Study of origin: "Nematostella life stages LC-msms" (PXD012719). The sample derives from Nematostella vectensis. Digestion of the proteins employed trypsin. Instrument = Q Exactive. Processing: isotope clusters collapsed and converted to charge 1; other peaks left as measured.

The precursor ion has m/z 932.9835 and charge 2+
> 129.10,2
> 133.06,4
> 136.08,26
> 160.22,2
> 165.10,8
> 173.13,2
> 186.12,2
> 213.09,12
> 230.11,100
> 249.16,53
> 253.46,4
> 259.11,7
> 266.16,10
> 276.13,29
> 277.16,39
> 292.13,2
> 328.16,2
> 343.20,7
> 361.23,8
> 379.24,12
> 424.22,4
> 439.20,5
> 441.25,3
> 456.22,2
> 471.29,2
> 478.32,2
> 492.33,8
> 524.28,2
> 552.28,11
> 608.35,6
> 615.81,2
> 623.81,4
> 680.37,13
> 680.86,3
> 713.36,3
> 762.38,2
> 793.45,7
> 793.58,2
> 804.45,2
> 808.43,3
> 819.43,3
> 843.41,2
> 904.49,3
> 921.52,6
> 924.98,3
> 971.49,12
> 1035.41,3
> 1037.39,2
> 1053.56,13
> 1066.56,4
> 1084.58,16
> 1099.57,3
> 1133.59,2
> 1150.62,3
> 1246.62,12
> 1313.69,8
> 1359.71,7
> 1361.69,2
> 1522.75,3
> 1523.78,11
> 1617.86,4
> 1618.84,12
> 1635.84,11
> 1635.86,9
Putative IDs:
1) YIFQYQSDVIHKIPN, 0.99
Modifications: none
Theoretical neutral mass: 1863.9519 Da
Precursor error: +0.3 ppm
Explained intensity: 65%
Cleavages seen: 10 of 14
Protein match: Vitellogenin (NEMVEDRAFT_v1g205229, A7S177)
Species: Nematostella vectensis
Residues the ladder does not order: Y1-I2, S7-I10
Annotation: 133.06 (y1+); 136.08 (immonium Y); 213.09 (y2-NH3+); 230.11 (y2+); 249.16 (a2+); 266.16 (int HK); 276.13 (int FQ); 277.16 (b2+); 292.13 (int QY); 343.20 (y3+); 379.24 (int IHK); 424.22 (b3+); 439.20 (int FQY); 471.29 (y4+); 492.33 (int IHKI); 524.28 (a4+); 552.28 (b4+); 608.35 (y5+); 843.41 (b6+); 1133.59 (y10-NH3+); 1150.62 (y10+); 1313.69 (y11+); 1617.86 (b13-H2O+); 1618.84 (b13-NH3+); 1635.86 (b13+)